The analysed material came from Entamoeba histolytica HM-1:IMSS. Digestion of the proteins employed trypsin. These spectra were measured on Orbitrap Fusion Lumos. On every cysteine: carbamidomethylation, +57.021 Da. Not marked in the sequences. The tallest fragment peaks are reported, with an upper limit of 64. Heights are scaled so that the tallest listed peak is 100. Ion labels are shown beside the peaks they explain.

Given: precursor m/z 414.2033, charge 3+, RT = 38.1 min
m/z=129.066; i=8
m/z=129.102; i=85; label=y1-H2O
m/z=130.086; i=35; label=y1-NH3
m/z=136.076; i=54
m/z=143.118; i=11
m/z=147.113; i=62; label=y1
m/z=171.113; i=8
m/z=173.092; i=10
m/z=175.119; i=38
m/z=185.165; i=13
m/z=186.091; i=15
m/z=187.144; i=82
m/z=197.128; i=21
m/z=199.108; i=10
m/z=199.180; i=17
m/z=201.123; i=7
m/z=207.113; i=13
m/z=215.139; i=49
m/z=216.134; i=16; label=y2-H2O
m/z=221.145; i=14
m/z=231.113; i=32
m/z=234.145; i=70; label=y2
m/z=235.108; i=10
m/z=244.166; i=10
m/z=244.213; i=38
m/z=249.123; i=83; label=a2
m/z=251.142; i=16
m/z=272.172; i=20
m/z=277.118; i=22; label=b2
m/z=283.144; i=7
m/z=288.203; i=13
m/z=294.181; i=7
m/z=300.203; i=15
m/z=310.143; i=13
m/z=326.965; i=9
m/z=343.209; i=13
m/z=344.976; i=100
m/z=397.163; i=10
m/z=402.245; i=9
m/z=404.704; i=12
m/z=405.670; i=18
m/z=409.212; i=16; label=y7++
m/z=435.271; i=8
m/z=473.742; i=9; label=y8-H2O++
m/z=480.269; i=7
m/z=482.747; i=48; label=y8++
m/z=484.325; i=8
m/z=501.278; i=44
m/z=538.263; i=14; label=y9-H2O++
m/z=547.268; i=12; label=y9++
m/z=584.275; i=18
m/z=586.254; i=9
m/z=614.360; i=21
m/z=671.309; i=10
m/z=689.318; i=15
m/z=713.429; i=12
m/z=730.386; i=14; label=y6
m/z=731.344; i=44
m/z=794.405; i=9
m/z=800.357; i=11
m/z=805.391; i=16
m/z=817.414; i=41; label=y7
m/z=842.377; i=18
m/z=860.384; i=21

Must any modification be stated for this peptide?
No, none to report.

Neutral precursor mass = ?
The value is 1239.588 Da, the product of (m/z − 1.00728) and 3.

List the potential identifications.
FEFSQRPDSK (0.99)

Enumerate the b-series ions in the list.
b2.

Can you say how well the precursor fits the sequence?
Calculation gives m/z 414.2034, hence an error of -0.3 ppm.